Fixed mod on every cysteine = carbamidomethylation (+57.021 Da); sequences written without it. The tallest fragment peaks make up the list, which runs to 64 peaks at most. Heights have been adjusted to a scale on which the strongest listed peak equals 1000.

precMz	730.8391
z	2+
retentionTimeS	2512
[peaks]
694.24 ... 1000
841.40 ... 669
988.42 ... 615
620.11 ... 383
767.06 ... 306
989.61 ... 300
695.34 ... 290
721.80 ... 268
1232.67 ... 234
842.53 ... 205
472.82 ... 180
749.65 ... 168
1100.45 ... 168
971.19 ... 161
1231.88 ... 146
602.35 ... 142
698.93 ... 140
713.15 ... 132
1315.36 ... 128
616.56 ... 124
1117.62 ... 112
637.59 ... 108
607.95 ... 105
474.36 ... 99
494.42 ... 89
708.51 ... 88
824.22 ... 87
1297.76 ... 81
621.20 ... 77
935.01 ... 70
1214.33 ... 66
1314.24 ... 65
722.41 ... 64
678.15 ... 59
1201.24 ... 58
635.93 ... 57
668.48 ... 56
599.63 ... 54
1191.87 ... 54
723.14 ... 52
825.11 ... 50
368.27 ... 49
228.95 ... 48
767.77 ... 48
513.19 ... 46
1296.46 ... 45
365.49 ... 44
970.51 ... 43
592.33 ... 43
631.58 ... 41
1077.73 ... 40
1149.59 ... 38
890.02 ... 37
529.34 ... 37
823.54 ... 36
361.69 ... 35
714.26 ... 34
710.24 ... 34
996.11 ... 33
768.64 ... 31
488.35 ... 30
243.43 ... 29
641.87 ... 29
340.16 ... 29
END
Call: DIDEFFGM(+15.99)ETLK (confidence 0.99)
Mods: oxidation on M8 | Precursor mass error: +6.5 ppm | Share of listed intensity explained: 66% | Backbone bonds with an ion: 9 of 11 | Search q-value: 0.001 | Residues whose order the peaks leave open: D1-I2, L11-K12
Peak assignments: 694.24 [y6+], 841.40 [y7+], 988.42 [y8+], 620.11 [b5+], 767.06 [b6+], 989.61 [y8+ M+1], 695.34 [y6+ M+1], 721.80 [parent-H2O++], 1232.67 [y10+], 842.53 [y7+ M+1], 1100.45 [b9+], 971.19 [b8+], 602.35 [b5-H2O+], 1117.62 [y9+], 607.95 [y10-H2O++], 824.22 [b7+], 621.20 [b5+ M+1], 1201.24 [b10+], 825.11 [b7+ M+1], 228.95 [b2+], 1296.46 [b11-H2O+], 970.51 [y8-H2O+], 592.33 [a5+]

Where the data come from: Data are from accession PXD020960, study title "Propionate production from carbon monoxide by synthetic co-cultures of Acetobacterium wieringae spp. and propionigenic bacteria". The study covers Acetobacterium wieringae and Anaerotignum neopropionicum DSM 3847. Sample details: strain: Acetobacterium wieringae strain JM + Anaerotignum neopropionicum DSM 3847; material: cell pellet; treatment: carbon monoxide with 20 mM acetate; medium: basal medium with 1 mM formate, 0.1 g/L yeast extract, 20 mM acetate, CO/N2/CO2 (50:30:20) headspace; time: day 15; extract: SDS lysate, in-gel trypsin digest; fraction: gel slice 4. The proteins had been digested by trypsin. Acquired on LTQ Orbitrap with CID. Fragment tolerance: 0.5 m/z.